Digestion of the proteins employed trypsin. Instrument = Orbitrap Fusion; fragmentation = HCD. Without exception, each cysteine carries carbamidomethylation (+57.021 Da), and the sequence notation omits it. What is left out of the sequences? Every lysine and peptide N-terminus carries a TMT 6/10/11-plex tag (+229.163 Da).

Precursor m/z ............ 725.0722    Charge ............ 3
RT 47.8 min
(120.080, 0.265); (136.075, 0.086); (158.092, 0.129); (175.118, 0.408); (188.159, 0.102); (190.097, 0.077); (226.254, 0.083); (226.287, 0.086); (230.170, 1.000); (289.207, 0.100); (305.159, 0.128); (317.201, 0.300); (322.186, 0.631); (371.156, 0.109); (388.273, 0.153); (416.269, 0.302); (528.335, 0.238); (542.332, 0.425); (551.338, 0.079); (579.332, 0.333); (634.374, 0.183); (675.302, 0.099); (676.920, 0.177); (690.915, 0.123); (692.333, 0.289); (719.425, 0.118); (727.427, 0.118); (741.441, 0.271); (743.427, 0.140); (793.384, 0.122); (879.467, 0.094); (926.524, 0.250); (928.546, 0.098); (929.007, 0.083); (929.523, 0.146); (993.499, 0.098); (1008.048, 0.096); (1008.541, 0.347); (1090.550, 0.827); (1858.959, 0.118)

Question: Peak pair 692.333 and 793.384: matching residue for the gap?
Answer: Delta = 101.051; match: threonine (T) (residue mass 101.048).

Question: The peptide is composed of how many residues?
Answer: 15 residues.

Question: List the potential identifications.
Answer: SVYFKPSLTPSGEFR
Confidence: 99%

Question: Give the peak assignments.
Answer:
120.080  immonium F
136.075  immonium Y
158.092  y1-NH3
175.118  y1
230.170  intact tag
289.207  a1
305.159  y2-NH3
317.201  b1
322.186  y2
371.156  int PSGE
388.273  a2
416.269  b2
542.332  b5++
551.338  a3
579.332  b3
634.374  b7++
675.302  y6-NH3
690.915  b8++
692.333  y6
741.441  b9++
793.384  y7
879.467  y13++
929.007  y14++
993.499  y9
1090.550  y10

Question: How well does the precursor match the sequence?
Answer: Theoretical m/z 725.0734; mass error -1.7 ppm.

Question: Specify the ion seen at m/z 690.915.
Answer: The signal at m/z 690.915 is annotated b8++: the first 8 residues (SVYFKPSL), charge 2+.